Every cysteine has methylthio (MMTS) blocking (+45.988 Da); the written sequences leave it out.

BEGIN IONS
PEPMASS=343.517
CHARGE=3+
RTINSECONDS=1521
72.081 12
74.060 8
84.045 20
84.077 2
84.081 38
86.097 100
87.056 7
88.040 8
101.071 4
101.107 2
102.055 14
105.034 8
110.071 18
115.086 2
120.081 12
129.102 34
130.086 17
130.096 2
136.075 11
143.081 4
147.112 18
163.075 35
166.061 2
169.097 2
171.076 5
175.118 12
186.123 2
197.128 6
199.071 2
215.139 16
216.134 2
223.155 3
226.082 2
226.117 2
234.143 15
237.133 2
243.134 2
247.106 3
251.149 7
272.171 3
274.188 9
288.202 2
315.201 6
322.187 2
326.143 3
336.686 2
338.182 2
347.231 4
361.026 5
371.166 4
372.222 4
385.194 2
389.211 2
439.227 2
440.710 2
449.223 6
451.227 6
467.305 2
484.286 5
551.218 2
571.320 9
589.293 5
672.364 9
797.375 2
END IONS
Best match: LENTSHISK (0.99)
Modified residues: none | Molecular formula: C43H73N13O16 | Calculated mass: 1027.5298 Da | Explained intensity: 65% | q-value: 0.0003 | Source protein: rDNA transcriptional regulator POL5 (POL5, P39985) | Position in protein: 304-312 | Protein's organism: Saccharomyces cerevisiae | Precursor neutral mass: 1027.529 Da | Order taken from the database: L1-E2
Peak assignments:
mz,ion
147.112,y1
74.060,y1(2+)
234.143,y2
347.231,y3
484.286,y4
571.320,y5
672.364,y6
336.686,y6(2+)
243.134,b2
129.102,y1-H2O
130.086,y1-NH3
216.134,y2-H2O
385.194,y7-NH3(2+)
449.223,y8-H2O(2+)
215.139,a2
223.155,int. HI-CO
251.149,int. HI
326.143,int. TSH
338.182,int. SHI
439.227,int. TSHI
84.045,Imm-E-H2O
84.081,Imm-K-NH3
86.097,Imm-L/I
87.056,Imm-N
101.107,Imm-K
102.055,Imm-E
110.071,Imm-H

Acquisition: Taxonomy: Saccharomyces cerevisiae. Conditions of this sample: material: whole cell lysate, affinity pulldown eluate; medium: YPD; time: mid-exponential phase. Proteins were cut into peptides with trypsin. MS used: Q Exactive.